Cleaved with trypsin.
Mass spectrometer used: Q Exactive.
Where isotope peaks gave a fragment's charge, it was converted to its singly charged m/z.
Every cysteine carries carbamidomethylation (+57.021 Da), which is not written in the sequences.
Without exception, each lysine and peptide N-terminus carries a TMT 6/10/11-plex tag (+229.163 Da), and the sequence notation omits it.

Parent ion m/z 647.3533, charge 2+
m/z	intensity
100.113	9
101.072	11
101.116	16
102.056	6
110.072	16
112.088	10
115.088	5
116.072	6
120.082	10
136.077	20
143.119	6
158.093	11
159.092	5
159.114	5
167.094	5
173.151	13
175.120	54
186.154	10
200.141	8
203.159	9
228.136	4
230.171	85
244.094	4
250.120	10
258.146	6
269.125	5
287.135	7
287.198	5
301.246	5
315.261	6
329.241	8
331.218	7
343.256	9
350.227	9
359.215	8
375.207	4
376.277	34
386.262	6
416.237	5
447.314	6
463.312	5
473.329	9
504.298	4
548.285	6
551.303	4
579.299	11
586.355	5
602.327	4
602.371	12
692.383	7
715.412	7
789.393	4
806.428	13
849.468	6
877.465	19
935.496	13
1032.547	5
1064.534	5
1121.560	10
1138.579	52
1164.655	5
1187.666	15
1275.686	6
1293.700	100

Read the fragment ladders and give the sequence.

Since the precursor at m/z 647.3533 has charge 2+, its neutral mass is 1292.692 Da.

y ladder from the C-terminus, baseline water + proton = 19.018:
y1 175.120: +156.102 = R
y(n) 602.327: +427.207 = a stretch that the mass alone does not identify
y(n) 715.412: +113.085 = L/I
y(n) 935.496: +220.084 = a gap that could be G + Y
What is left from the last y ion to MH+: 358.20 = E with the terminal +229.16

b ladder as read from the N-terminus, with a proton (1.007) as the base:
b1 359.215: +358.208 = E with the terminal +229.16
b2 416.237: +57.022 = G
b3 579.299: +163.062 = Y
b4 692.383: +113.084 = L/I
b(n) 806.428: +114.045 = perhaps N, or G + G
b(n) 877.465: +71.037 = A
From the end of the b ladder to the whole peptide (MH+, less water): 398.22 = a stretch that the mass alone does not identify

Between the cleavages of b 877.465 and y 175.120, by the precursor mass: 242.12 = a gap that could be E + L/I

These steps get as far as EGYL<114.045>A<242.12>R, leaving the gaps open. Any L could be I.

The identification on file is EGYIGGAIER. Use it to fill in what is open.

Gap 114.045 -> GG (114.043)
Gap 242.12 -> IE (242.127)
Peptide mass: 1292.693 Da (calculated).

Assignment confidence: 0.99
Assigned peaks: 102.06 = imm E; 112.09 = imm R-NH3; 136.08 = imm Y; 158.09 = y1-NH3; 175.12 = y1; 228.14 = int(IGG); 230.17 = tag ion; 287.14 = y2-NH3; 331.22 = a1; 359.22 = b1; 416.24 = b2; 551.30 = a3; 579.30 = b3; 602.33 = y6; 692.38 = b4; 715.41 = y7; 806.43 = b6; 849.47 = a7; 877.47 = b7; 935.50 = y9; 1293.70 = p